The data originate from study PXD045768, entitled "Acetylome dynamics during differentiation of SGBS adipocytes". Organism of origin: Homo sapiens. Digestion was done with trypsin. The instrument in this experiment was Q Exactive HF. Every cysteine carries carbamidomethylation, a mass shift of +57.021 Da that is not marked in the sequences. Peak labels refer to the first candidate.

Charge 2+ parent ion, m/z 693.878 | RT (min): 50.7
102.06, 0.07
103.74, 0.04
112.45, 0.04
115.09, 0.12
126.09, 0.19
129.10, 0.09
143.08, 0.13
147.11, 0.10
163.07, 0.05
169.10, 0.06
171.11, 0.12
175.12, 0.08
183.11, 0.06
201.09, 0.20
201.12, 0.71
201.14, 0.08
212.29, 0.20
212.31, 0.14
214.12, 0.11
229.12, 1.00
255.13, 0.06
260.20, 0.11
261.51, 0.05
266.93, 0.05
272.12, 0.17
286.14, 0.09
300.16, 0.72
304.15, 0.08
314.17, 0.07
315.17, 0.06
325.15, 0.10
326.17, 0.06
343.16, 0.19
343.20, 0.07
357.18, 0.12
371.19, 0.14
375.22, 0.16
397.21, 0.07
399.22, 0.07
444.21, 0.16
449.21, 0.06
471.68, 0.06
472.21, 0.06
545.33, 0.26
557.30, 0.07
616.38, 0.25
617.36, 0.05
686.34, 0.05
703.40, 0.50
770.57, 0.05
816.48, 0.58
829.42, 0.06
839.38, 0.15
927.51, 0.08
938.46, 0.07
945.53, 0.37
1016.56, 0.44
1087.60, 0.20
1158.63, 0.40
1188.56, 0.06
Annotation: 147.11 is y1 +K, 260.20 is y2 +L, 375.22 is y3 +D, 545.33 is y4 +K[Acetyl], 703.40 is y6 +SA, 816.48 is y7 +L, 945.53 is y8 +E, 1016.56 is y9 +A, 1087.60 is y10 +A, 1158.63 is y11 +A, 229.12 is b2 +VE, 300.16 is b3 +A, 371.19 is b4 +A, 129.10 is y1-H2O, 343.20 is y6-H2O++, 927.51 is y8-H2O, 201.12 is a2, 115.09 is internal AA-CO, 143.08 is internal AA, 201.09 is internal EA, 214.12 is internal AAA, 272.12 is internal EAA, 286.14 is internal K[Acetyl]D, 314.17 is internal AEL, 343.16 is internal EAAA, 357.18 is internal AK[Acetyl]D, 399.22 is internal K[Acetyl]DL, 444.21 is internal SAK[Acetyl]D, 102.06 is immonium E, 126.09 is immonium K(ac)-NH3
Peptide matches:
1. VEAAAELSAK[Acetyl]DLK [secure]
Modified residues: acetylation on K10
Elemental formula: C60H103N15O22
Taxon: Homo sapiens
Observed mass: 1385.741 Da